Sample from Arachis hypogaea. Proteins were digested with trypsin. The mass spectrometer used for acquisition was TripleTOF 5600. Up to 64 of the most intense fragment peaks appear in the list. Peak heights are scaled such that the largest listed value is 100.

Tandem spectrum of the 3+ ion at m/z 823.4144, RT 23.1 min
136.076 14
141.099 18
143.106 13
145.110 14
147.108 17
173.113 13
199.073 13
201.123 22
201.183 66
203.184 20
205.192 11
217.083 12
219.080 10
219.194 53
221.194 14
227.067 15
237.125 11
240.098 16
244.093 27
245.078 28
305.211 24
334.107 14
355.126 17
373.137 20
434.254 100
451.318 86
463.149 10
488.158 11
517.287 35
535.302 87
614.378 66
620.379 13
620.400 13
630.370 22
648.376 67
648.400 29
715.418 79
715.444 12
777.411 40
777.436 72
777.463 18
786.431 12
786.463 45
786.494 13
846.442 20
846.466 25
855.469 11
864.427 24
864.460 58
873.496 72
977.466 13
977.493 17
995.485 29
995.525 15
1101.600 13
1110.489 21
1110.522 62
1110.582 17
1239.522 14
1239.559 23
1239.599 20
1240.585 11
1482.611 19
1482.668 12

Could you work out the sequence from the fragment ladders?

Precursor record: m/z 823.4144 | charge 3+ | neutral mass 2467.221 Da.

The y series is read from the C-terminus and starts from water plus a proton (19.018):
y1 451.318: +432.300 = K(+304.21)
y2 614.378: +163.060 = Y
y3 715.418: +101.040 = T
y4 786.463: +71.045 = A
y5 873.496: +87.033 = S
y7 1101.600: +228.104 = a gap consistent with D + L/I, or E + V, or M + P, or N + N
Step from the last y ion to MH+: 1366.63 = an unresolved gap

For the b series, read from the N-terminus and start from a proton (1.007):
b1 434.254: +433.247 = E with the terminal +304.21
b2 535.302: +101.048 = T
b3 648.376: +113.074 = L/I
b4 777.436: +129.060 = E
b5 864.460: +87.024 = S
b6 995.485: +131.025 = M
b7 1110.522: +115.037 = D
b8 1239.559: +129.037 = E

Between the cleavages of b 1239.559 and y 1101.600, by the precursor mass: 128.08 = Q

From these steps alone: (itraq8)-ETLESMDEQ<228.104>SATYK(itraq8). Each L may be isoleucine.

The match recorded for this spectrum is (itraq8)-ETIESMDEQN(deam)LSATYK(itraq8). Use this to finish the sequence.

N(deam)L accounts for the 228.104 gap (calc. 228.111).
Whole peptide: calculated 2467.225 Da, measured 2467.221.

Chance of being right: 0.90
Next best: (itraq8)-ETIESMDEQNLSATYK(itraq8) with an M+1 precursor - 0.05
Annotated peaks under the best match: 136.076 = imm(Y); 201.123 = int(LS); 217.083 = int(ES); 219.080 = int(SM); 227.067 = int(DE-H2O); 244.093 = int(QN(deam)); 245.078 = int(DE); 305.211 = tag ion; 334.107 = int(SMD); 434.254 = b1; 451.318 = y1; 463.149 = int(ESMD); 488.158 = int(DEQN(deam)); 517.287 = b2-H2O; 535.302 = b2; 614.378 = y2; 620.400 = a3; 630.370 = b3-H2O; 648.376 = b3; 715.418 = y3; 777.436 = b4; 786.463 = y4; 846.442 = b5-H2O; 864.460 = b5; 873.496 = y5; 977.493 = b6-H2O; 995.485 = b6; 1101.600 = y7; 1110.522 = b7; 1239.559 = b8; 1482.668 = b10